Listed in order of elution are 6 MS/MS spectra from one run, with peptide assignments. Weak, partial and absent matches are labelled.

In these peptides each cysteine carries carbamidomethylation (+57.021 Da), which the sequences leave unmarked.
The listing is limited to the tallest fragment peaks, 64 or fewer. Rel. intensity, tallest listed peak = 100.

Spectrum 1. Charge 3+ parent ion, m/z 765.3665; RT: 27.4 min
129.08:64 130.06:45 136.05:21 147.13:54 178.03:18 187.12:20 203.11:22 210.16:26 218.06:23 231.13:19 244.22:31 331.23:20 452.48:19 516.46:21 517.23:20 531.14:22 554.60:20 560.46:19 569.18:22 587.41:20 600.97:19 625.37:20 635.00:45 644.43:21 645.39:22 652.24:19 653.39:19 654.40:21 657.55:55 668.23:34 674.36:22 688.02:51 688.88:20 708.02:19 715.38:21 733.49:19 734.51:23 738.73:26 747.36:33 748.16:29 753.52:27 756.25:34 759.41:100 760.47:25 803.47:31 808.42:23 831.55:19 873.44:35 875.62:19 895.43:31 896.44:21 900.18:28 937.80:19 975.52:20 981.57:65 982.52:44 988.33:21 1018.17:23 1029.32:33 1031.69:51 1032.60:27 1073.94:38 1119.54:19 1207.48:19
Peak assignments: 129.08: y1-H2O, 136.05: imm Y, 147.13: y1, 531.14: b5, 560.46: y10^2, 645.39: y6, 653.39: y12^2, 674.36: y18^3, 734.51: b14-H2O^2, 756.25: b7-H2O, 759.41: prec-H2O^3, 808.42: y7, 873.44: b8, 875.62: b16^2, 895.43: y8, 896.44: y8 M+1, 988.33: b9, 1073.94: b20^2, 1119.54: y10
ID: GTDKEQDVDVSSHSYTINGLK with an M+1 precursor
Posterior probability: 90%
Modifications: none | Molecular formula: C96H153N27O38 | Bonds covered: 10 of 20 | Residues whose order the peaks leave open: G1-D3, K4-E5, Q6-V8, V10-S11, S12-H13, I17-L20

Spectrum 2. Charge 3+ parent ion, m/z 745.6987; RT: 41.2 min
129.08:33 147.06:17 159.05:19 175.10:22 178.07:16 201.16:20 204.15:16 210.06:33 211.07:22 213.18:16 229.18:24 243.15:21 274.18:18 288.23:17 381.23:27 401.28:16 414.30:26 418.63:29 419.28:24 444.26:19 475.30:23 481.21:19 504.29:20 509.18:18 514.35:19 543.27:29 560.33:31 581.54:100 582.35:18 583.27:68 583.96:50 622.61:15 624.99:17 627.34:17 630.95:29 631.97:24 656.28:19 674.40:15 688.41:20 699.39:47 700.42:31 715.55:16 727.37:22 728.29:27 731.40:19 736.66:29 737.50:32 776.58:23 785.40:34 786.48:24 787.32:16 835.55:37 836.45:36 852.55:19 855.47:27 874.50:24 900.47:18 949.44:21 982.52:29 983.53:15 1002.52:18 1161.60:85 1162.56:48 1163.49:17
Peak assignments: 175.10: y1, 229.18: y2-NH3, 414.30: y4, 475.30: y9^2, 543.27: y5, 581.54: y11^2, 627.34: b6-H2O, 630.95: y12^2, 674.40: y13^2, 699.39: y7, 731.40: y14^2, 836.45: y8, 900.47: y17-H2O^2, 949.44: y9, 1161.60: y11, 1162.56: y11 M+1
ID: LGCSLNQ[Deamidated]NSVPDIHGVEAPAR
Posterior probability: 20%
Lower-ranked matches: LGCSLN[Deamidated]QNSVPDIHGVEAPAR (prob. 10%); LGCSLNQN[Deamidated]SVPDIHGVEAPAR (prob. 5%)
Same sequence; the site is what is uncertain.

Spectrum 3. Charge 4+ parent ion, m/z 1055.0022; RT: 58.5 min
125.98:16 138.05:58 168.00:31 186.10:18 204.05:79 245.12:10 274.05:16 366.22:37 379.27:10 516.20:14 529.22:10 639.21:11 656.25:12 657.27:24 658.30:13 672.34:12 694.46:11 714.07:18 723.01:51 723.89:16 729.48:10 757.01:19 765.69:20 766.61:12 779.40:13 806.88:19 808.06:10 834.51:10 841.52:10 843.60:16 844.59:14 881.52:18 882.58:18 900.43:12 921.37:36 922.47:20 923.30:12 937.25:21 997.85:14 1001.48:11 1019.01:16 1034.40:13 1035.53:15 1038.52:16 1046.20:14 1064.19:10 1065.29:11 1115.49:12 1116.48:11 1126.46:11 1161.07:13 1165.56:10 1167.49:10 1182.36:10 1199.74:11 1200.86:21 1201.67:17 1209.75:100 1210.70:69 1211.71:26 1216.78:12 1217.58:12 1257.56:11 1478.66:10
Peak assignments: 379.27: y3, 516.20: y4, 694.46: b13^2, 723.01: b14^2, 779.40: b15^2, 806.88: y22^3, 843.60: b16^2, 921.37: y7, 922.47: y7 M+1, 1034.40: y8, 1038.52: y18^2, 1115.49: b10, 1161.07: y21^2, 1165.56: y9, 1209.75: y22^2
ID: TPFVTHPGYDTGNGIQLPGTSGQQPSVGQ[Deamidated]QMIFEEHGFR with an M+1 precursor
Posterior probability: 55%
Lower-ranked matches: TPFVTHPGYDTGNGIQ[Deamidated]LPGTSGQ[Deamidated]QPSVGQQMIFEEHGFR (prob. 5%); TPFVTHPGYDTGNGIQ[Deamidated]LPGTSGQQ[Deamidated]PSVGQQMIFEEHGFR (prob. 5%); TPFVTHPGYDTGNGIQ[Deamidated]LPGTSGQQPSVGQQMIFEEHGFR with an M+1 precursor (prob. 5%)

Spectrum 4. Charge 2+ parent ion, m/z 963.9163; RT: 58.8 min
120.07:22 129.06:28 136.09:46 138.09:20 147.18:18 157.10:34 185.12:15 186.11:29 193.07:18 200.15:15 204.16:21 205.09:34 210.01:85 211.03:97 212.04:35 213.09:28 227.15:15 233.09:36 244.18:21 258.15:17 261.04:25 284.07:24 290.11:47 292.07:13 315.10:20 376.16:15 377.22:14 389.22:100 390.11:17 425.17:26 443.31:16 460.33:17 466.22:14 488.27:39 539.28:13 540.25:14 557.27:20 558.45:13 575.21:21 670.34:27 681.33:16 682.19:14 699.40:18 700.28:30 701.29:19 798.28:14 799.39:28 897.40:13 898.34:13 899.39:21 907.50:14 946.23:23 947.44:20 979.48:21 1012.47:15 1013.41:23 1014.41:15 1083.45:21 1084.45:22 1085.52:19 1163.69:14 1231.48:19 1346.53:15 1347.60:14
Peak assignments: 120.07: imm F, 129.06: y1-H2O, 136.09: imm Y, 147.18: y1, 205.09: a2, 233.09: b2, 258.15: y2-H2O, 290.11: b3, 377.22: y3, 425.17: a4, 540.25: y4, 700.28: y5, 799.39: y6, 897.40: b8-NH3, 1013.41: y8, 1014.41: y8 M+1, 1084.45: y9, 1231.48: y10, 1346.53: y11, 1347.60: y11 M+1
ID: TMGYQDFADVVCYTQ[Deamidated]K
Posterior probability: 85%
Modifications: deamidation on Q15 | Molecular formula: C84H123N19O29S2 | Precursor error: +0.3 ppm | Bonds covered: 11 of 15 | Residues whose order the peaks leave open: T1-M2, Y4-Q5, D9-V10, T14-Q15

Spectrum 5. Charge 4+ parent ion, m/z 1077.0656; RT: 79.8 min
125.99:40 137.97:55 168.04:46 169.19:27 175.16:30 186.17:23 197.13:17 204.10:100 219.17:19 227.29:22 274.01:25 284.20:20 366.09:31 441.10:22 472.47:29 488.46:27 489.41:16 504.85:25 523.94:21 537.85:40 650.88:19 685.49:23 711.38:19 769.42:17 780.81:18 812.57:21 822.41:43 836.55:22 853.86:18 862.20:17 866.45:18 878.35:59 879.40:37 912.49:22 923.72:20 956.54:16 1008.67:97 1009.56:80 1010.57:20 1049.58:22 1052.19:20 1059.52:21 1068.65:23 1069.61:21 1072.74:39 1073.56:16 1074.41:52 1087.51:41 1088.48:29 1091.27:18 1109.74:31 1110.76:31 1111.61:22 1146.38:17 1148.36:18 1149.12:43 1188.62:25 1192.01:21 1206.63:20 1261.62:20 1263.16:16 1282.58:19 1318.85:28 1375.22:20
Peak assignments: 175.16: y1, 472.47: y4, 488.46: b8^2, 504.85: y9^2, 537.85: b9^2, 650.88: b11^2, 812.57: y7, 878.35: b7, 879.40: b7 M+1, 956.54: y17^2, 1008.67: y9, 1009.56: y9 M+1, 1074.41: b9, 1091.27: b19^2, 1109.74: y10, 1110.76: y30^3, 1261.62: b22^2, 1282.58: y22^2 or b11-H2O
ID: TRYEDVNPVLLSGPEAPWRDPELLEGTCTPVQLVALIR with an M+1 precursor
Posterior probability: 60%
Lower-ranked matches: TRYEDVNPVLLSGPEAPWR[Deamidated]DPELLEGTCTPVQLVALIR (prob. 10%); TRYEDVN[Deamidated]PVLLSGPEAPWRDPELLEGTCTPVQLVALIR (prob. 10%)

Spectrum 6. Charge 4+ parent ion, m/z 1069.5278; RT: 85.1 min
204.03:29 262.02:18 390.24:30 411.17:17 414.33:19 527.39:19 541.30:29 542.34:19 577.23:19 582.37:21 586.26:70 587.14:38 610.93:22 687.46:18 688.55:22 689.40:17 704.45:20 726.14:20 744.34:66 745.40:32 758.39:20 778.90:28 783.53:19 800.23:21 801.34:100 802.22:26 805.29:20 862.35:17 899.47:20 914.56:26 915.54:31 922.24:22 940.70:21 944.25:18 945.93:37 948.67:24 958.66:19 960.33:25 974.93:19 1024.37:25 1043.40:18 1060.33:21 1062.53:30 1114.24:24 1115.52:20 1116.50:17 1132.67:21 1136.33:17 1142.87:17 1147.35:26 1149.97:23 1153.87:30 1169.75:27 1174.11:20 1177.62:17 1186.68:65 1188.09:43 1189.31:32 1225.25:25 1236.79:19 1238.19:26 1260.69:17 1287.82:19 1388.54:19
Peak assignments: 262.02: y2, 390.24: y3, 411.17: b4-NH3, 541.30: b5, 586.26: y5, 687.46: y6, 704.45: b6, 744.34: y7, 745.40: y7 M+1, 801.34: y8, 802.22: y8 M+1, 914.56: y9, 1043.40: y10, 1114.24: y22^2, 1115.52: b9-NH3, 1116.50: b9-NH3 M+1, 1132.67: b9, 1260.69: b11, 1287.82: b24^2, 1388.54: b12
ID: QGQ[Deamidated]IIYNWQGAQSTQDEVAASAILTAQLDEELGGTPVQSR with an M+1 precursor
Posterior probability: 90%
Modifications: deamidation on Q3 | Molecular formula: C183H289N51O67 | Bonds covered: 15 of 39 | Residues whose order the peaks leave open: Q1-I5, N7-Q9, G10-A11, S13-V18, A19-L24, T25-E30, P36-V37, S39-R40

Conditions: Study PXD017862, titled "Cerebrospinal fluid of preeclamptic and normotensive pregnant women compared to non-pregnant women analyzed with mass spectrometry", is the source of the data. organism=Homo sapiens. Experimental condition: material: cerebrospinal fluid. The digest was prepared with trypsin. Instrument: Orbitrap Fusion Lumos; fragmentation: HCD. Fragment masses are of low resolution, good to about 0.5 m/z.